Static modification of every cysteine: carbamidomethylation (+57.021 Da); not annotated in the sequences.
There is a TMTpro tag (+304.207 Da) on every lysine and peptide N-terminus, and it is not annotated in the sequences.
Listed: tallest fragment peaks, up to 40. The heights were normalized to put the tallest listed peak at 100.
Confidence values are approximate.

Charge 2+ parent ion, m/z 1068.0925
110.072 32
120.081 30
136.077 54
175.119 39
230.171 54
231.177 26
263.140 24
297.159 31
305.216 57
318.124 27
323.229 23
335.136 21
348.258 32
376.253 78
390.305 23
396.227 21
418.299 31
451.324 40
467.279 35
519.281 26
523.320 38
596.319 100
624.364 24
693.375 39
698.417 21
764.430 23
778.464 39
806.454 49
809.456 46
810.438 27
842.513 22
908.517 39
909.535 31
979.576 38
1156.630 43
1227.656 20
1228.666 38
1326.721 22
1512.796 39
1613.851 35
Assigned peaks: y1 175.119, y4 519.281, y10 1156.630, y11 1227.656, y12 1326.721, b1 376.253, b2 523.320, b3 624.364, b5 809.456, b6 908.517, y2-NH3 318.124, a1 348.258, int. PAQ 297.159, int. QVAP 396.227, immonium F 120.081, whole tag 305.216
Top hit: AFTGQVAPAQVLEALCR (prob. 0.99)
Elemental formula: C88[13C]7H156N24[15N]2O27S; Theoretical neutral mass: 2134.1529 Da; Mass error: +8.2 ppm; Share of listed intensity explained: 40%; Bonds covered: 8 of 16; Protein's organism: Mus musculus; Order not shown by the fragments: G4-Q5, P8-E13, A14-C16

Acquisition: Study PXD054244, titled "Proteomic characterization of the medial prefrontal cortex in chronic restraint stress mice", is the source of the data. This sample is of Mus musculus origin. The sample: material: medial prefrontal cortex. Digestion protease: trypsin. The spectra were recorded on Orbitrap Fusion Lumos.